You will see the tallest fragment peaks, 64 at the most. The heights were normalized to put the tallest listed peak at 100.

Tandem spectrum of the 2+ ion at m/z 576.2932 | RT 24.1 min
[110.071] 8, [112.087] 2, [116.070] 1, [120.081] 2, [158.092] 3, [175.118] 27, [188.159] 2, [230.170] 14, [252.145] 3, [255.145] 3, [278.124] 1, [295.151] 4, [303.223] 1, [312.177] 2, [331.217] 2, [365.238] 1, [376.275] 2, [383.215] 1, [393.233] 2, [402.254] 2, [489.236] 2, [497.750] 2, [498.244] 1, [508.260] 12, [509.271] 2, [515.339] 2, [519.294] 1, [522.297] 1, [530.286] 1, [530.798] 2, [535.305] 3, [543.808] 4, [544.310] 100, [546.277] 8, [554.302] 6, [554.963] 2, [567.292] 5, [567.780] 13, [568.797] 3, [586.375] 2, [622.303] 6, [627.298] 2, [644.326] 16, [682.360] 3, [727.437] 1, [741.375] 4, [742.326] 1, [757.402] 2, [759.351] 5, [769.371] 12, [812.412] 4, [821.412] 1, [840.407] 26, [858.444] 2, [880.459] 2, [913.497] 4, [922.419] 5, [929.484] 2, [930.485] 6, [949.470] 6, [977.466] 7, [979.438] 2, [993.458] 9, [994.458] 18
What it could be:
1) (+229.16)-YDNFAHR (99%)
Modifications: a TMT 6/10/11-plex tag on the N-terminus
Molecular formula: C49[13C]4H75N14[15N]O14
Calculated mass: 1150.5722 Da
Bond coverage: 6 of 6
Species: Felis catus
Order not shown by the fragments: none
Explained peaks:
175.118 → y1
840.407 → b5
644.326 → y5
230.170 → whole tag
567.780 → precursor-17^2+
769.371 → b4
508.260 → b2
110.071 → H immonium
977.466 → b6
622.303 → b3
949.470 → a6
567.292 → precursor-18^2+
759.351 → y6
741.375 → a4
295.151 → y2-17
812.412 → a5
158.092 → y1-17
627.298 → y5-17
489.236 → b6^2+
393.233 → b1
312.177 → y2
112.087 → R-17 immonium
120.081 → F immonium
365.238 → a1
742.326 → y6-17
383.215 → y3
530.286 → y4

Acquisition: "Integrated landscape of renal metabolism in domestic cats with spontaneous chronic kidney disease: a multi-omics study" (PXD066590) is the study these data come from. Taxonomy: Felis catus. Experimental condition: material: kidney cortex. The protein sample was treated with trypsin for digestion. Note that the instrument was Orbitrap Fusion Lumos.